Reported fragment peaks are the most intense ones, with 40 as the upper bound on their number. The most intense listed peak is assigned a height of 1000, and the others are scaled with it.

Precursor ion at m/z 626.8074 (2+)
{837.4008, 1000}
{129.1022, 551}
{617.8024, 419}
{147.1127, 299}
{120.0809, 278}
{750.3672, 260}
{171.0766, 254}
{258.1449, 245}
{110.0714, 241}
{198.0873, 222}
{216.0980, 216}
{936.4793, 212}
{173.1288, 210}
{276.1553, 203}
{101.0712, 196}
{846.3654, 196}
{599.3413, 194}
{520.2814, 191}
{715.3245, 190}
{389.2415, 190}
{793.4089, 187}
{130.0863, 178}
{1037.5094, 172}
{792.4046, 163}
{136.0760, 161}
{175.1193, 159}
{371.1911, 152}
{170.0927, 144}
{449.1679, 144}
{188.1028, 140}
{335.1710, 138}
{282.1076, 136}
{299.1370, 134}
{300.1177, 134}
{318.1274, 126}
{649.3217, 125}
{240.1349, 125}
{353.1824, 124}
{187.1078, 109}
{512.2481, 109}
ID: QSTVSTEMLEK
Assignment confidence: 99%
Theoretical neutral mass: 1251.6017 Da | Error: -1.1 ppm | Intensity explained: 68% | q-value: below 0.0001 | Protein match: Eukaryotic translation initiation factor 3 subunit B (DPMN_035275, A0A9D4M701) | Observed mass: 1251.600 Da | Order not shown by the fragments: Q1-S2
Fragment assignments:
m/z 147.1127: y1
m/z 276.1553: y2
m/z 389.2415: y3
m/z 520.2814: y4
m/z 649.3217: y5
m/z 750.3672: y6
m/z 837.4008: y7
m/z 936.4793: y8
m/z 1037.5094: y9
m/z 216.0980: b2
m/z 129.1022: y1-H2O
m/z 130.0863: y1-NH3
m/z 258.1449: y2-H2O
m/z 198.0873: b2-H2O
m/z 299.1370: b3-H2O
m/z 300.1177: b3-NH3
m/z 715.3245: b7-H2O
m/z 846.3654: b8-H2O
m/z 101.0712: a1
m/z 188.1028: a2
m/z 617.8024: prec-H2O^2
m/z 187.1078: VS internal
m/z 318.1274: STE internal
m/z 449.1679: STEM internal

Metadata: Origin (species): Dreissena rostriformis bugensis. Recorded for this sample: material: digestive gland. The digest was prepared with trypsin. Measurements were performed with Q Exactive HF-X as the instrument.